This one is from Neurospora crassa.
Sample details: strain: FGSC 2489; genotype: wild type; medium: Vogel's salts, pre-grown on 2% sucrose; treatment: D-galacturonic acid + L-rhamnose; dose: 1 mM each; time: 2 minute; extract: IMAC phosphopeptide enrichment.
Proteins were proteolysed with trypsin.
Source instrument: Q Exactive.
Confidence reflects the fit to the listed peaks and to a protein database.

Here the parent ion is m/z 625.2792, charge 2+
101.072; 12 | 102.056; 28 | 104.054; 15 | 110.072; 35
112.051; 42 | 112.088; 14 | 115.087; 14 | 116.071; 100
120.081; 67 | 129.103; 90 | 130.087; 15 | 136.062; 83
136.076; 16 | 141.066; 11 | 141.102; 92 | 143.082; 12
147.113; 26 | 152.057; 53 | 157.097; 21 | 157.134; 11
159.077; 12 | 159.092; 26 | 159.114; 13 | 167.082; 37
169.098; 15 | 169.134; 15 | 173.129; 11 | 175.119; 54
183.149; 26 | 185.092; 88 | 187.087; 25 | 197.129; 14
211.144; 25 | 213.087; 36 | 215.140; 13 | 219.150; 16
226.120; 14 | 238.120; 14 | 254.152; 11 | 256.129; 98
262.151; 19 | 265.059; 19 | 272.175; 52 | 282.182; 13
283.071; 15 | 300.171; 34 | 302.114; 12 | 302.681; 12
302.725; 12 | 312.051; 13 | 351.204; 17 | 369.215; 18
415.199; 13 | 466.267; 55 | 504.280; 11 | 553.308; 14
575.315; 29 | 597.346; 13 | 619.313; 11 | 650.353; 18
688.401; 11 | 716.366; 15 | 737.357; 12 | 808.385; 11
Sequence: LWDSPSPLAS[Phospho]P 0.99
Modifications: phosphorylation on S10 | Mass error: +0.9 ppm | Matched intensity: 32% | Source protein: Fungal specific transcription factor (col-20, Q7SGH7) | Residues: 744-754 | Protein's organism: Neurospora crassa | Precursor neutral mass: 1248.544 Da | Residues whose order the peaks leave open: L1-W2, S4-A9
Matched peaks:
101.072; 12 "?" | 102.056; 28 "?" | 104.054; 15 "?" | 110.072; 35 "?"
112.051; 42 "?" | 112.088; 14 "?" | 115.087; 14 "?" | 116.071; 100 "y1"
120.081; 67 "?" | 129.103; 90 "?" | 130.087; 15 "?" | 136.062; 83 "?"
136.076; 16 "?" | 141.066; 11 "?" | 141.102; 92 "?" | 143.082; 12 "?"
147.113; 26 "?" | 152.057; 53 "?" | 157.097; 21 "?" | 157.134; 11 "?"
159.077; 12 "?" | 159.092; 26 "W immonium" | 159.114; 13 "?" | 167.082; 37 "?"
169.098; 15 "?" | 169.134; 15 "?" | 173.129; 11 "?" | 175.119; 54 "?"
183.149; 26 "?" | 185.092; 88 "y2-H3PO4" | 187.087; 25 "?" | 197.129; 14 "?"
211.144; 25 "?" | 213.087; 36 "?" | 215.140; 13 "?" | 219.150; 16 "?"
226.120; 14 "?" | 238.120; 14 "?" | 254.152; 11 "?" | 256.129; 98 "y3-H3PO4"
262.151; 19 "?" | 265.059; 19 "y2-H2O" | 272.175; 52 "a2" | 282.182; 13 "internal-PLA"
283.071; 15 "y2" | 300.171; 34 "b2" | 302.114; 12 "?" | 302.681; 12 "?"
302.725; 12 "?" | 312.051; 13 "?" | 351.204; 17 "?" | 369.215; 18 "y4-H3PO4"
415.199; 13 "b3" | 466.267; 55 "y5-H3PO4" | 504.280; 11 "?" | 553.308; 14 "y6-H3PO4"
575.315; 29 "?" | 597.346; 13 "?" | 619.313; 11 "?" | 650.353; 18 "y7-H3PO4"
688.401; 11 "?" | 716.366; 15 "?" | 737.357; 12 "?" | 808.385; 11 "?"